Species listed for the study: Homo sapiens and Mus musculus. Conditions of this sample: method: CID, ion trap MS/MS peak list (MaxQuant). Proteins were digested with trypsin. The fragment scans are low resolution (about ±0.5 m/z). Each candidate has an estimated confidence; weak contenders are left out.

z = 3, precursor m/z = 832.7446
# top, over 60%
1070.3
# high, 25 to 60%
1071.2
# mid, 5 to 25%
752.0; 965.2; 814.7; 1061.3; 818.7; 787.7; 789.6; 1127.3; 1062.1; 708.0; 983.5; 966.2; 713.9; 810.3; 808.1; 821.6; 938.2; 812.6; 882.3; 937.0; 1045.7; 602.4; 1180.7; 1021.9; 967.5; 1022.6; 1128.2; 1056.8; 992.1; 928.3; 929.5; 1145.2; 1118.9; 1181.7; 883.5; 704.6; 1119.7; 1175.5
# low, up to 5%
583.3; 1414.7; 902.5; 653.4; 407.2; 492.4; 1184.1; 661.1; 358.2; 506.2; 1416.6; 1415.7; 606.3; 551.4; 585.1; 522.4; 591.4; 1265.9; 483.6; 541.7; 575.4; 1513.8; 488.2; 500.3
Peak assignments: 407.2 (y3); 506.2 (y4); 653.4 (y5); 882.3 (y7); 983.5 (y8); 492.4 (y8^2); 965.2 (y17^2); 1021.9 (y18^2); 1070.3 (y19^2); 713.9 (y19^3); 1127.3 (y20^2); 752.0 (y20^3); 789.6 (y21^3); 358.2 (b3); 1414.7 (b13); 1513.8 (b14); 808.1 (b15^2); 1045.7 (b19^2); 488.2 (y4-H2O); 883.5 (y7 iso1); 1415.7 (b13 iso1)
Possible sequences:
- (+43.01)-SINPLGGFVHYGEVTNDFVM(+15.99)LK | favoured